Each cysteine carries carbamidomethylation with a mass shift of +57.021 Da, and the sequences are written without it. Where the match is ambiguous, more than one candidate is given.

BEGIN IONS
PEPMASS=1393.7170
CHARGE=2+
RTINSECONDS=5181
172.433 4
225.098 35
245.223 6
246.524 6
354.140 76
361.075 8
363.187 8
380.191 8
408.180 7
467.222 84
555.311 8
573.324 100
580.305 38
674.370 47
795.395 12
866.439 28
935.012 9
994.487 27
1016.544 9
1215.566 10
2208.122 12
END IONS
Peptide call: SHELISQAQGYLEEGKTQITPLTDK
Estimated probability: 0.90
Modifications: none; Formula: C121H196N32O43; Calculated monoisotopic mass: 2785.4134 Da; Error: +2.2 ppm; Explained intensity: 89%; Cleavages seen: 11 of 24; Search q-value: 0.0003; Taxon: Salmo salar; Measured neutral mass: 2785.419 Da; Residues whose order the peaks leave open: S1-H2, S6-Q7, G10-K16, T17-I19, P21-L22, T23-K25
Peak labels:
m/z 225.098: b2
m/z 354.140: b3
m/z 363.187: y3
m/z 380.191: internal HEL
m/z 467.222: b4
m/z 555.311: y5-H2O
m/z 573.324: y5
m/z 580.305: b5
m/z 674.370: y6
m/z 795.395: b7
m/z 866.439: b8
m/z 994.487: b9
m/z 1016.544: y9

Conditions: Source organism: Salmo salar. Digestion was done with trypsin. Instrument used: Q Exactive.